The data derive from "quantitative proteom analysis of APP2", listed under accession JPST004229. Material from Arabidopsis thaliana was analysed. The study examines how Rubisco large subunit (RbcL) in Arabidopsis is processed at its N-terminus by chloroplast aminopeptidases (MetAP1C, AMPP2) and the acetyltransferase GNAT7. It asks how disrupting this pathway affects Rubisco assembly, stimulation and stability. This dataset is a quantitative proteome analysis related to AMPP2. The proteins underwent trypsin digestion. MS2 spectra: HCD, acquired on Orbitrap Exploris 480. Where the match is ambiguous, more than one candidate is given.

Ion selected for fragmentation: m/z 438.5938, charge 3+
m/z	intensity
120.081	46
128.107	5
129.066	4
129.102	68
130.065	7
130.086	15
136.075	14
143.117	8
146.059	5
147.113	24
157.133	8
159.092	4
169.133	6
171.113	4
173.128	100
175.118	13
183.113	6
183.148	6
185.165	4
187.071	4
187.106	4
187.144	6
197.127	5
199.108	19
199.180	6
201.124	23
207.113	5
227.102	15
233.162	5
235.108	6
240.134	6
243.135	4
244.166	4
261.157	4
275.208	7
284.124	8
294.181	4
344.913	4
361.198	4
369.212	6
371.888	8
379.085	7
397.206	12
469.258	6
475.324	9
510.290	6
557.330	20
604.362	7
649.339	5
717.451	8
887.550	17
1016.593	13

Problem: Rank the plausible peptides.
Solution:
- SLPEGLLESIKK, firm, 99%

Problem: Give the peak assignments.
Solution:
y1-H2O 129.10
y1-NH3 130.09
internal GL-CO 143.12
y1 147.11
internal GL 171.11
a2 173.13
b2-H2O 183.11
internal EG 187.07
internal PE-CO 199.11
b2 201.12
internal PE 227.10
internal LE 243.14
y2 275.21
internal PEG 284.12
y10+++ 371.89
internal LPEG 397.21
y4 475.32
internal PEGLL 510.29
y10++ 557.33
y5 604.36
y6 717.45
y8 887.55
y9 1016.59